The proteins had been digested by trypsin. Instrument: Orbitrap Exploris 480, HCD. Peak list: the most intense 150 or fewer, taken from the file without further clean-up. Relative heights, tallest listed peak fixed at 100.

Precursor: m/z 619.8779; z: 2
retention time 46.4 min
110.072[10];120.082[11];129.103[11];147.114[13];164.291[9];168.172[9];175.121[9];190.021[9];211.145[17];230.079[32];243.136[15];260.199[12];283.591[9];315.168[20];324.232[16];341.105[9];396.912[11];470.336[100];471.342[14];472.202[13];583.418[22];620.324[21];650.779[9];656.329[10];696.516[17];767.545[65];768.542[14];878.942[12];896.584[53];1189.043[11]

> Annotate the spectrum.
147.114 y1 +K, 260.199 y2 +L, 470.336 y4 +PL, 583.418 y5 +L, 767.545 y7 +AL, 896.584 y8 +E, 230.079 b3 +GGD, 472.202 b5 +LE, 656.329 b7 +AL, 129.103 y1-H2O, 211.145 LP internal, 243.136 LE internal, 324.232 LLP internal, 471.342 y4 isotope, 768.542 y7 isotope

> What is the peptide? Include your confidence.
#1 GGDLEALLPLLK, 99%

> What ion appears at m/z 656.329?
Peak at m/z 656.329, assigned b7: the first 7 residues (GGDLEAL), charge 1+.

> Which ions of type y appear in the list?
y1, y2, y4, y5, y7 and y8.

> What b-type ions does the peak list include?
b3, b5 and b7.